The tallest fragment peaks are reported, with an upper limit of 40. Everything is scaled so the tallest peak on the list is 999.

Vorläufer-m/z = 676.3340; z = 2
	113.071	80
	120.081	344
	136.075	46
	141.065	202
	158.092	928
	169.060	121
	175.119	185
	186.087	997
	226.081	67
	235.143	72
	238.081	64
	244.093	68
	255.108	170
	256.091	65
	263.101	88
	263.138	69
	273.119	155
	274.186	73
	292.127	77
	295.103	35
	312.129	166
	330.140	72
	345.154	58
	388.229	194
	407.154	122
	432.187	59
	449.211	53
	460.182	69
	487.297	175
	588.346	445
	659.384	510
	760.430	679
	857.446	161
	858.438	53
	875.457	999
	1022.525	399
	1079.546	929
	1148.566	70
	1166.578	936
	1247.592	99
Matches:
1. NASGFDTATVNVR: confident
PTMs: none; Molecular formula: C56H90N18O21; Theoretical neutral mass: 1350.6528 Da; Mass error: +0.5 ppm; Matched intensity: 90%; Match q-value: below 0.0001; Neutral mass: 1350.653 Da
Explained peaks: y1 175.119 | y2 274.186 | y3 388.229 | y4 487.297 | y5 588.346 | y6 659.384 | y7 760.430 | y8 875.457 | y9 1022.525 | y10 1079.546 | y11 1166.578 | b2 186.087 | b3 273.119 | b4 330.140 | y8-H2O 857.446 | y8-NH3 858.438 | y11-H2O 1148.566 | b2-NH3 169.060 | b3-H2O 255.108 | b3-NH3 256.091 | b4-H2O 312.129 | b5-NH3 460.182 | a2 158.092 | internal FD 263.101 | internal SGF 292.127 | internal SGFD 407.154 | immonium F 120.081

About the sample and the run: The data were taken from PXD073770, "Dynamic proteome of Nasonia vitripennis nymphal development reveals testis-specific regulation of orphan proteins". Taxon: Nasonia vitripennis. Peptides were generated by digestion with trypsin. Data acquired on Q Exactive HF.